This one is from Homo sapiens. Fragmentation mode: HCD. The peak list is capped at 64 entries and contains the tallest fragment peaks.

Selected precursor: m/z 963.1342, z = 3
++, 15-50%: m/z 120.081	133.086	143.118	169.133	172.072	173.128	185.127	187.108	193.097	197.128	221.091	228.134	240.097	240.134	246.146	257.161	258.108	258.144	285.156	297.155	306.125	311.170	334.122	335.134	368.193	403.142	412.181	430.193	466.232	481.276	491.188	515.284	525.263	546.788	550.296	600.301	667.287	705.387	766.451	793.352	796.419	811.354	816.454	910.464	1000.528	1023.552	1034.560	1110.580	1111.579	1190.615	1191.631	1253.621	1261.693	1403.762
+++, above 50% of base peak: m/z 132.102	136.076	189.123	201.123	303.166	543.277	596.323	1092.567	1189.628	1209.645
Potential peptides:
* LSGEGVGPVNISVVTSSVSSGYGSGSGYGGGL, 90%
Theoretical neutral mass: 2886.3883 Da | Backbone bonds with an ion: 15 of 31 | Precursor neutral mass: 2886.381 Da
Fragment ions: 132.102 [y1], 136.076 [imm(Y)], 169.133 [internal PV-CO], 172.072 [internal GGG], 173.128 [a2], 187.108 [internal SV], 189.123 [y2], 193.097 [internal GY-CO], 197.128 [internal PV], 201.123 [b2], 221.091 [internal GY], 228.134 [y3-H2O], 240.134 [b3-H2O], 246.146 [y3], 258.144 [b3], 285.156 [y4-H2O], 303.166 [y4], 311.170 [internal PVN], 335.134 [internal GYGG], 368.193 [internal GPVN], 466.232 [y5], 515.284 [a6], 525.263 [b6-H2O], 543.277 [b6], 600.301 [b7], 793.352 [y10-H2O], 796.419 [b9], 811.354 [y10], 910.464 [b10], 1023.552 [b11], 1092.567 [b12-H2O], 1110.580 [b12], 1111.579 [b12 isotope], 1191.631 [b13-H2O], 1209.645 [b13]